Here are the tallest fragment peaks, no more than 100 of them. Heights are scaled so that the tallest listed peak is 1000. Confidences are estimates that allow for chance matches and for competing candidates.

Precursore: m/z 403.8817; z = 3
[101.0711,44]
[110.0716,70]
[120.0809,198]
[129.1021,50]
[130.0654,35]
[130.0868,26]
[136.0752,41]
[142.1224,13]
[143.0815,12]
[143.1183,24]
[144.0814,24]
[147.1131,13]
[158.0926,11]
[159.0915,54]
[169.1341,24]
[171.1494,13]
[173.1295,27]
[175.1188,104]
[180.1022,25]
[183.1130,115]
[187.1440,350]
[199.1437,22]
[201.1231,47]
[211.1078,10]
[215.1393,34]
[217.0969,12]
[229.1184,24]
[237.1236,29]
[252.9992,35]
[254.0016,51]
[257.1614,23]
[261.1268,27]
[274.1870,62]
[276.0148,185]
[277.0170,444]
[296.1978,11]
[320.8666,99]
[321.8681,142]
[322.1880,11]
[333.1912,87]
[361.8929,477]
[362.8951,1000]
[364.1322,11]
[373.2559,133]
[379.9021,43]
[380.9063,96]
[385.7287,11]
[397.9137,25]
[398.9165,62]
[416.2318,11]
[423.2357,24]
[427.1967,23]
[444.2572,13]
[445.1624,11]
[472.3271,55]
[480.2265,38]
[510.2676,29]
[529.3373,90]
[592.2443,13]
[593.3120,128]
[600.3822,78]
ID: EVFSM(+15.99)AGVVVR - 0.99
Chemical formula: C53H88N14O16S
Theoretical neutral mass: 1208.6223 Da
Mass error: +0.8 ppm
Explained intensity: 15%
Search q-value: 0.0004
From protein: Heterogeneous nuclear ribonucleoprotein M (Hnrnpm, Q9D0E1)
Position in protein: 221-231
Organism: Mus musculus
Residues whose order the peaks leave open: E1-V2, F3-M5, A6-G7
Peaks accounted for:
* 175.1188 = y(1)
* 274.1870 = y(2)
* 373.2559 = y(3)
* 472.3271 = y(4)
* 600.3822 = y(6)
* 229.1184 = b(2)
* 158.0926 = y(1)-NH3
* 257.1614 = y(2)-NH3
* 211.1078 = b(2)-H2O
* 592.2443 = b(5)-H2O
* 201.1231 = a(2)
* 120.0809 = Imm-F

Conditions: This one is from Mus musculus. The sample: material: brain lysate; extract: RNA pulldown eluate (biotin elution). For digestion, trypsin was used. Mass spectrometer: Q Exactive HF.